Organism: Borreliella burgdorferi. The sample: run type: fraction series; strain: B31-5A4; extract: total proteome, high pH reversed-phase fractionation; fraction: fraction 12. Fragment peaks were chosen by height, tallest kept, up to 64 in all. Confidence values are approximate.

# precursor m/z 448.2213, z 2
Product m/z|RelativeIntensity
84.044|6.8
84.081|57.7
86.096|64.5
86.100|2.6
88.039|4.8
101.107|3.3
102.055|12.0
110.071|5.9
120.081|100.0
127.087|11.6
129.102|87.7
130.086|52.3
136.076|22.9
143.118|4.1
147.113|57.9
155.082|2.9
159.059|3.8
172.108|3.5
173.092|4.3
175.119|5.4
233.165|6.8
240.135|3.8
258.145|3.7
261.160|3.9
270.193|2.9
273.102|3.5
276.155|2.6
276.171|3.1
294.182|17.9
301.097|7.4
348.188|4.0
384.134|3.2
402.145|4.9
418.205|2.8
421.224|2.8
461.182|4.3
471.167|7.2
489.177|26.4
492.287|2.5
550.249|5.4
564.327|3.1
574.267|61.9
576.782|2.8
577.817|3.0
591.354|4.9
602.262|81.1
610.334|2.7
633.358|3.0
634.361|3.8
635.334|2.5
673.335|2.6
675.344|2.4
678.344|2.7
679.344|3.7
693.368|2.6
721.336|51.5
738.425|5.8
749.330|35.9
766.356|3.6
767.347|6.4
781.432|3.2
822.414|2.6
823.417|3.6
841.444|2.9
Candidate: [-18.0106]-ELPS[+79.9663]LFK, probability 95%
Formula: C40H63N8O13P; Monoisotopic mass: 894.4252 Da; Explained intensity: 80%; Bond coverage: 4 of 6; Observed mass: 894.428 Da; Residues whose order the peaks leave open: E1-P3
Peak labels: 84.044: a1; 84.081: K-17 immonium; 86.096: L/I immonium; 101.107: K immonium; 102.055: E immonium; 120.081: F immonium; 129.102: y1-18; 130.086: y1-17; 147.113: y1; 233.165: int(LF-28); 261.160: int(LF); 276.171: y2-18; 294.182: y2; 461.182: a4; 471.167: b4-18; 489.177: b4; 574.267: y4; 602.262: b5; 721.336: a6; 749.330: b6